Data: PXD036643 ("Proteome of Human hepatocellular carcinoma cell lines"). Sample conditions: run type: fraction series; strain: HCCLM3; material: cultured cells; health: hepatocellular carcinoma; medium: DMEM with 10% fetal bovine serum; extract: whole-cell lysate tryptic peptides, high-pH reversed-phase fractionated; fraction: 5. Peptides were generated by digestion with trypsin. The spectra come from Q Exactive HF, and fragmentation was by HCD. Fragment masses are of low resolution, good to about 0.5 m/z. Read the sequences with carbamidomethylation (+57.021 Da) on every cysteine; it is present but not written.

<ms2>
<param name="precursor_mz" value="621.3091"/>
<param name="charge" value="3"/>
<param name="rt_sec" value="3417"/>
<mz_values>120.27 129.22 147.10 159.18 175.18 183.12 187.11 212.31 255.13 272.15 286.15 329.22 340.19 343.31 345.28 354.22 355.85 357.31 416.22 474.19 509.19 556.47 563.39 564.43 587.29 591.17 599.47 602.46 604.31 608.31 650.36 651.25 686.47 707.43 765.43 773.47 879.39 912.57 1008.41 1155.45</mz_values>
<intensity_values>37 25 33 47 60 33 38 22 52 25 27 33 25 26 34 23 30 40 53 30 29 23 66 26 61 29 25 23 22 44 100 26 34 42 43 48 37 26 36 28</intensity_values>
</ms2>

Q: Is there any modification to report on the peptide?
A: No, none.

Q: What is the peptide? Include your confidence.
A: VSLGHNVFENDSFLQR, probability 0.99

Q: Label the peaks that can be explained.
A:
650.36 y5
563.39 y4
175.18 y1
416.22 y3
159.18 a2
608.31 b6
765.43 y6
707.43 b7
357.31 b4
187.11 b2
879.39 y7
120.27 F immonium
1008.41 y8
1155.45 y9
286.15 y2-NH3
651.25 y5 13C
564.43 y4 13C
340.19 b4-NH3
272.15 a3
354.22 b7^2

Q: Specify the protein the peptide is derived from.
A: UDP-glucuronosyltransferase 1A1 (UGT1A1, P22309), residues 93 to 108.

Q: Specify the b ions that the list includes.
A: b2, b4, b6 and b7.

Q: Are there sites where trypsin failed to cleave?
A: It has none.